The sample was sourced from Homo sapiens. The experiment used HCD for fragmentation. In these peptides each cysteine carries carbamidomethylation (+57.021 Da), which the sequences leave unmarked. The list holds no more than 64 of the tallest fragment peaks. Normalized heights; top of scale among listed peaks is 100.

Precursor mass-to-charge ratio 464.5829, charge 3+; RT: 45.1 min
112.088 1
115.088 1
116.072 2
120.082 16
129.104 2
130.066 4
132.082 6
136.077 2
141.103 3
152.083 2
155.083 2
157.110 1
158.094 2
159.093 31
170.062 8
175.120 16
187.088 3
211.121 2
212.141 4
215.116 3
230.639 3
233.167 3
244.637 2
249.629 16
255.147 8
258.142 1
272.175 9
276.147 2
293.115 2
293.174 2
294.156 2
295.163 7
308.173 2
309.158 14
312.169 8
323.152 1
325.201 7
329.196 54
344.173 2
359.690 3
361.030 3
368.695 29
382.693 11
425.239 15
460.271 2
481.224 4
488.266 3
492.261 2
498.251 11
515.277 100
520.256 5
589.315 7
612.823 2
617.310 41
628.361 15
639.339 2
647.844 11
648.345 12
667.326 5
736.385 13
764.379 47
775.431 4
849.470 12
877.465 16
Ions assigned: y1 +R at 175.120 | y2 +P at 272.175 | y3 +G at 329.196 | y4 +W at 515.277 | y4++ at 258.142 | y5 +L at 628.361 | y6 +F at 775.431 | y10++ at 647.844 | b3 +PAR at 325.201 | b4 +Y at 488.266 | b4++ at 244.637 | b5 +E at 617.310 | b5++ at 309.158 | b6 +F at 764.379 | b6++ at 382.693 | b7 +L at 877.465 | y1-H2O at 157.110 | y1-NH3 at 158.094 | y2-NH3 at 255.147 | y3-NH3 at 312.169 | y4-NH3 at 498.251 | y4-NH3++ at 249.629 | b3-NH3 at 308.173 | a2 at 141.103 | a4 at 460.271 | a5 at 589.315 | a6 at 736.385 | a7 at 849.470 | int. GP at 155.083 | int. YE at 293.115 | int. ARYE at 520.256 | immonium R-NH3 at 112.088 | immonium F at 120.082 | immonium Y at 136.077 | immonium W at 159.093 | y10++ M+1 at 648.345
Peptide call: PARYEFLWGPR
Reliability: 99%
Alternative assignments: none found
Modifications: none; Explained intensity: 81%; Cleavages seen: 9 of 10; Precursor neutral mass: 1390.727 Da; Residues the ladder does not order: A2-R3